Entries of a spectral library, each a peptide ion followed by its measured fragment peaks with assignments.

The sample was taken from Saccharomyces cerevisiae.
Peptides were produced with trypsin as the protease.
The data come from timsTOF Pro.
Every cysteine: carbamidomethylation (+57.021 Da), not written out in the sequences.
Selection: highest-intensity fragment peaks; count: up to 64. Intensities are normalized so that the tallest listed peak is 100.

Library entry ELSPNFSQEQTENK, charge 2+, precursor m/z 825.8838
243.232   2
261.157   2 [y2]
284.159   2
312.152   5 [b3-18]
330.165   6 [b3]
372.188   1 [y3-18]
390.196   3 [y3]
447.208   2
479.229   1
491.243   6 [y4]
523.250   6 [b5-18]
541.265   5 [b5]
574.267   2
575.240   2
619.307   2 [y5]
620.303   1
642.317   3
652.295   3 [y11-18^2]
652.793   5 [y11-17^2]
659.328   2
662.277   1
670.318   9 [b6-18]
671.307   1 [b6-17]
687.784   1
688.326   8 [b6]
695.213   1
695.801   1
730.526   1
732.722   1
748.345   7 [y6]
757.344   2 [b7-18]
772.371   1
772.877   2
774.361   3
807.886   1
808.862   3
828.848   1
859.369   1 [y7-17]
876.399   7 [y7]
963.434   9 [y8]
963.458   1
1110.510   4 [y9]
1189.514   1
1243.559   1 [b11-18]
1321.603   92 [y11]
1391.610   4 [y12-17]
1408.631   52 [y12]
1596.715   3
1632.737   15
1650.759   100 [precursor]
Probability correct: 99%

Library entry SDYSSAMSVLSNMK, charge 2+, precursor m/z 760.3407
228.130   8
244.089   7
251.103   10 [int YS]
272.110   13
273.118   8
314.149   7
320.120   12
320.130   8
342.097   18
343.128   7
358.143   9
366.128   46 [b3]
392.192   17 [y3]
395.188   7
408.267   7
409.170   14 [int YSSA]
453.160   9 [b4]
454.165   22
478.193   11
479.226   65 [y4]
482.243   14
494.187   13
527.235   8
529.227   7
540.187   12 [b5]
546.238   8
547.206   7
548.195   10
565.216   9
574.229   9
575.208   22
575.287   9 [y5-17]
577.258   7
592.305   81 [y5]
593.216   48 [b6-18]
611.228   48 [b6]
622.288   7
646.253   10
646.281   8
650.801   9 [y12-17^2]
659.304   24 [y12^2]
660.348   7
679.758   12
689.336   10
691.375   34 [y6]
724.264   15 [b7-18]
733.326   7
742.267   15 [b7]
742.336   20
752.361   10
778.406   100 [y7]
779.311   8
829.304   11 [b8]
909.459   51 [y8]
910.346   13 [b9-18]
911.442   21
958.482   8
980.481   28
980.498   8 [y9]
1067.517   35 [y10]
1154.548   13 [y11]
1317.609   61 [y12]
1502.655   22
1521.742   80
Probability correct: 99%